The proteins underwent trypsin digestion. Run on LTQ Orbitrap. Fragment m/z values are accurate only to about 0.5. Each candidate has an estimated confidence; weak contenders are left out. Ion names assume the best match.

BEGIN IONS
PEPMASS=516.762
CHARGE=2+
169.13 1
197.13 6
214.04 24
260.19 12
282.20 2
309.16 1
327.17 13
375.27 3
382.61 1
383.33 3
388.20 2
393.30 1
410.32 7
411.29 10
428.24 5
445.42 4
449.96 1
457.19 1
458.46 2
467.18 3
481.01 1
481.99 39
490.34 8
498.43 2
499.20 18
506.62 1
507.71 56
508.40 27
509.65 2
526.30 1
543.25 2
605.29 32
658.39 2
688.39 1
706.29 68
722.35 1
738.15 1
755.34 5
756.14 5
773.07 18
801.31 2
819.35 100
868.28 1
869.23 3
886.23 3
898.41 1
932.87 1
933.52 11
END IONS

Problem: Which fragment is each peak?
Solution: 260.19 (y2) | 375.27 (y3) | 490.34 (y4) | 605.29 (y5) | 706.29 (y6) | 819.35 (y7) | 933.52 (y8) | 467.18 (y8++) | 214.04 (b2) | 327.17 (b3) | 428.24 (b4) | 543.25 (b5) | 801.31 (y7-H2O) | 197.13 (b2-NH3) | 411.29 (b4-NH3) | 755.34 (b7-H2O) | 869.23 (b8-NH3) | 507.71 (prec-H2O++)

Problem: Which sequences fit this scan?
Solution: VNLTDDDLK
Estimated probability: 99%
Other contenders: none in contention

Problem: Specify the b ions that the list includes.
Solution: b2, b3, b4 and b5.